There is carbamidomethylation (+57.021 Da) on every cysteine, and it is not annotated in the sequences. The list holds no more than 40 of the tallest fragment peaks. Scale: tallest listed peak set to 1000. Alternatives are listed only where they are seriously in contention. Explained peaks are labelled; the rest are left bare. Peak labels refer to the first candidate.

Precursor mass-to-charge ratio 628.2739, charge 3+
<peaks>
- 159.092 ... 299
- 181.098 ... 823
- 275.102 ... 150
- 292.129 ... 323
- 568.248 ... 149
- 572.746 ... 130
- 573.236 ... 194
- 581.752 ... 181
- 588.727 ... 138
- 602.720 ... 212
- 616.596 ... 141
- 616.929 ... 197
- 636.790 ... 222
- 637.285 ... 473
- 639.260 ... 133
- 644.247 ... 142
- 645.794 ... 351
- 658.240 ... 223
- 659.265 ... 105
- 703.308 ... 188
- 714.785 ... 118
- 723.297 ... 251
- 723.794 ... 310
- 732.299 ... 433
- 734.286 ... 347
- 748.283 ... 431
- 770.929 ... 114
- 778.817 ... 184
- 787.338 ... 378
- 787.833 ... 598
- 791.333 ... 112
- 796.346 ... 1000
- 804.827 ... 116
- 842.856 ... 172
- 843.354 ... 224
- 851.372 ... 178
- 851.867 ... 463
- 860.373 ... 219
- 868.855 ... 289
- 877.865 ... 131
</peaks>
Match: not identified
Neutral mass: 1881.800 Da

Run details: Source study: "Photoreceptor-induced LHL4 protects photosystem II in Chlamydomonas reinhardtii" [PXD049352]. Sample source (organism): Chlamydomonas reinhardtii. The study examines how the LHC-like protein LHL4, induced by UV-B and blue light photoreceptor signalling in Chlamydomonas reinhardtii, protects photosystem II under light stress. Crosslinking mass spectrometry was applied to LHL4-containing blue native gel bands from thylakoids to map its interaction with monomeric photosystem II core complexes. The protein sample was treated with trypsin for digestion. MS/MS acquired on Orbitrap Exploris 480.